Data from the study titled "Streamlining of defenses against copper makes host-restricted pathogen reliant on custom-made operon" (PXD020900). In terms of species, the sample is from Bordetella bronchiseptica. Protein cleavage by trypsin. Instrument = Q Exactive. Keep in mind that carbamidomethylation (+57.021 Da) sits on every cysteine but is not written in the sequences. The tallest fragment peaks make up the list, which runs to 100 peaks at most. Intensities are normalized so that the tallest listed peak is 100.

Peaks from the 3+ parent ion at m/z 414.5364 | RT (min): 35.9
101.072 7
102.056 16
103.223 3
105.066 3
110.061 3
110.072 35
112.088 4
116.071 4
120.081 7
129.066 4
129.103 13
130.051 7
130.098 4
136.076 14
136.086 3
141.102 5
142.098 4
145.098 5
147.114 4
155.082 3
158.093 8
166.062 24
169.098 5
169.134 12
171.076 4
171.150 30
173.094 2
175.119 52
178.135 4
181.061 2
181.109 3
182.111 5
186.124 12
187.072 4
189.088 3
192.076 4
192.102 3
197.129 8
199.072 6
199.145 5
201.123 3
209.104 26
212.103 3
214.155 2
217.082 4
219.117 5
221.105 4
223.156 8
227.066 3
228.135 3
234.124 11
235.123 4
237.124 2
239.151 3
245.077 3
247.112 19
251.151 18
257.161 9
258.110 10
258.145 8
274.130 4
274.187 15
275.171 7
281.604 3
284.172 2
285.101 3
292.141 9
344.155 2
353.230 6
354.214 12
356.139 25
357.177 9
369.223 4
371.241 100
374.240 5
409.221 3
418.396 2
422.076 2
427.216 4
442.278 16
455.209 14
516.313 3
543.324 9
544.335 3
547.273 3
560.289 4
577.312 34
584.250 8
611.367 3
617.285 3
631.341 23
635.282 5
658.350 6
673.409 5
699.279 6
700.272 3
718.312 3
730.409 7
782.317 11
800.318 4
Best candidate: AHM[Oxidation]VEDTAPVR
Est. probability: 99%
Formula: C51H84N16O18S | Monoisotopic mass: 1240.5870 Da | Intensity explained: 57% | Bond coverage: 9 of 10 | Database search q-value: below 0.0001 | Protein match: PF04214 family protein (L490_4296, A0ABR4RI35) | Taxon: Bordetella bronchiseptica | Order taken from the database: A1-H2
Assignments: y3 at 371.241; y1 at 175.119; immonium H at 110.072; b2 at 209.104; b3 at 356.139; internal M[Oxidation]V at 247.112; y4 at 442.278; immonium E at 102.056; y2 at 274.187; b4 at 455.209; internal PV-CO at 169.134; y3++ at 186.124; y3-NH3 at 354.214; b7-H2O at 782.317; y5 at 543.324; y2-NH3 at 257.161; b3-CH4SO at 292.141; y1-NH3 at 158.093; b5 at 584.250; internal PV at 197.129; y6 at 658.350; internal DT-H2O at 199.072; y3-H2O at 353.230; b6 at 699.279; internal TA-CO at 145.098; internal AP-CO at 141.102; internal M[Oxidation]V-CO at 219.117; b6-CH4SO at 635.282; internal AP at 169.098; b7 at 800.318; internal DT at 217.082; a4 at 427.216; immonium R-NH3 at 112.088; internal ED-H2O at 227.066; internal DT-CO at 189.088; internal ED at 245.077; a2 at 181.109; internal HM[Oxidation] at 285.101; internal TA-H2O at 155.082; internal TA at 173.094
Apparently also in the isolation window: VVDAAVQK/2 at m/z 415.24, with y1 at 147.114; b2 at 199.145; y2 at 275.171; y3 at 374.240; y5 at 516.313; y6 at 631.341; y7 at 730.409